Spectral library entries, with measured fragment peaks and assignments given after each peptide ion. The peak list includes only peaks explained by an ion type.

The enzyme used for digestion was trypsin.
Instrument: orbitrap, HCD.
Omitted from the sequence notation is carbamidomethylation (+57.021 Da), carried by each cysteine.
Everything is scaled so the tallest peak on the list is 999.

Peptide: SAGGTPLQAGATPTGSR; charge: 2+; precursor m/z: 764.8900
-----
159.08,154 (b2)
183.15,149 (internal PL-28)
211.14,123 (internal PL)
216.10,169 (b3)
339.20,199 (internal PLQ)
517.27,138 (y5)
578.30,157 (y12^2+)
618.31,161 (y6)
746.37,576 (y8)
817.41,664 (y9)
945.47,529 (y10)
1155.62,999 (y12)
-----
Estimated confidence: firm

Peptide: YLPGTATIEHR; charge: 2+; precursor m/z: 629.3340
-----
110.07,86 (imm(H))
127.09,77 (internal PG-28)
136.08,767 (imm(Y))
155.08,381 (internal PG)
175.12,285 (y1)
249.16,665 (a2)
256.13,115 (internal PGT)
312.18,393 (y2)
482.25,308 (y9-18^2+)
491.26,999 (y9^2+)
554.30,104 (y4)
655.35,132 (y5)
726.37,107 (y6)
827.43,164 (y7)
884.45,491 (y8)
981.50,788 (y9)
-----
Estimated confidence: firm

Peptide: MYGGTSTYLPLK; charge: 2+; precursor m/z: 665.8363
-----
129.10,182 (y1-18)
130.09,104 (y1-17)
136.08,356 (imm(Y))
147.11,190 (y1)
183.15,89 (internal LP-28)
211.14,76 (internal LP)
237.12,313 (internal TY-28)
265.12,120 (internal TY)
267.12,999 (a2)
295.11,123 (b2)
352.14,60 (b3)
357.25,486 (y3)
470.33,139 (y4)
821.47,118 (y7)
979.55,85 (y9)
1036.57,589 (y10)
1199.63,121 (y11)
-----
Estimated confidence: firm

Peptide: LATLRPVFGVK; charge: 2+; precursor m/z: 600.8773
-----
120.08,209 (imm(F))
129.10,612 (y1-18)
130.09,579 (y1-17)
147.11,999 (y1)
157.13,483 (a2)
185.13,311 (b2)
246.18,73 (y2)
286.17,74 (b3)
303.20,85 (y3)
544.33,110 (y10^2+)
555.36,65 (b5)
592.37,82 (precursor-17^2+)
646.38,68 (y6)
751.48,183 (b7)
898.53,79 (b8)
915.57,68 (y8)
955.58,578 (b9)
1016.61,271 (y9)
1054.63,189 (b10)
1087.65,67 (y10)
-----
Estimated confidence: firm

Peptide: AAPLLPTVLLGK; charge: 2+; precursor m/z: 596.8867
-----
115.09,187 (a2)
129.10,45 (y1-18)
143.08,53 (b2)
204.13,142 (y2)
240.13,205 (b3)
280.17,60 (internal PTV-18)
298.18,65 (internal PTV)
317.22,117 (y3)
324.23,287 (internal PLL)
325.22,44 (a4)
353.22,53 (b4)
383.26,61 (internal VLLG)
395.26,60 (internal APLL)
411.26,282 (internal LPTV)
430.30,42 (y4)
524.34,145 (internal PTVLL)
525.85,121 (y10^2+)
727.47,999 (y7)
840.56,263 (y8)
953.63,66 (y9)
-----
Estimated confidence: firm

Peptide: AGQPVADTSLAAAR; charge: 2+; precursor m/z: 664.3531
-----
101.07,813 (a2)
129.07,338 (b2)
169.13,692 (internal PV-28)
175.12,104 (y1)
186.09,89 (internal GQ)
197.13,462 (internal PV)
229.13,138 (a3)
257.12,414 (b3)
536.29,444 (y11^2+)
588.34,285 (y6)
591.81,108 (y12-17^2+)
689.39,370 (y7)
804.41,343 (y8)
875.45,952 (y9)
974.53,147 (y10)
1071.58,999 (y11)
-----
Estimated confidence: firm